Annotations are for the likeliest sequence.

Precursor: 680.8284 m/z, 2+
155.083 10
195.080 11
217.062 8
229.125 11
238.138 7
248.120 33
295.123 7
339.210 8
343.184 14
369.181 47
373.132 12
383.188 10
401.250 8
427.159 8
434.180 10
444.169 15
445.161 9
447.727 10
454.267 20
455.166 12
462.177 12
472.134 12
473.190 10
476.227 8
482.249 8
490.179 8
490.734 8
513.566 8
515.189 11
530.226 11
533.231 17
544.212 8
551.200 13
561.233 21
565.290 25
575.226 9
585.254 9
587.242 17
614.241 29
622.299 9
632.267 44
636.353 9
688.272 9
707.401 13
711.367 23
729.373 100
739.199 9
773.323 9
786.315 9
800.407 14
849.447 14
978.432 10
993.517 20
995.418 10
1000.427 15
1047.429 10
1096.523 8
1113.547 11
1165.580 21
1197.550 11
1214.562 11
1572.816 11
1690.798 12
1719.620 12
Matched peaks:
y2+: 248.120
y4+: 476.227
y7+: 729.373
y8+: 800.407
b5+: 561.233
b6+: 632.267
b10+: 1000.427
b12+: 1214.562
y7-H2O+: 711.367
b5-NH3+: 544.212
b12-NH3+: 1197.550
a5+: 533.231
First choice: VEM[Oxidation]NAAPGVDLTQ
Assignment confidence: good
Modified residues: oxidation on M3 | Elemental formula: C56H93N15O22S | Precursor error: +6.0 ppm | Matched intensity: 32% | Cleavages seen: 6 of 12 | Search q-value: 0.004 | From protein: Keratin, type I cytoskeletal 10 (KRT10, P13645) | Taxon: Homo sapiens | Order not fixed by the main ion series: V1-A5, P7-V9

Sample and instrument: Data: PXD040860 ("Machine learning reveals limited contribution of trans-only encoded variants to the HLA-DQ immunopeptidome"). Sampled organism(s): Homo sapiens. HLA-DQ-bound peptides were purified with an HLA-DQ-specific antibody from 16 HLA-homozygous B lymphoblastoid cell lines covering 14 frequent HLA-DQ molecules. The data were used to train and evaluate a peptide presentation predictor and to test whether trans-only HLA-DQ alpha/beta variants contribute to the HLA-DQ immunopeptidome. Each cell line's eluate was fractionated by reversed-phase HPLC, and each fraction was run separately. The sample: run type: fraction series; material: HLA-homozygous B lymphoblastoid cells; medium: RPMI with 15% fetal bovine serum and sodium pyruvate; extract: HLA-DQ-bound peptides (SPVL3 antibody affinity eluate); fraction: RP-HPLC fraction 18. Undigested sample; no protease applied. Run on TripleTOF 5600.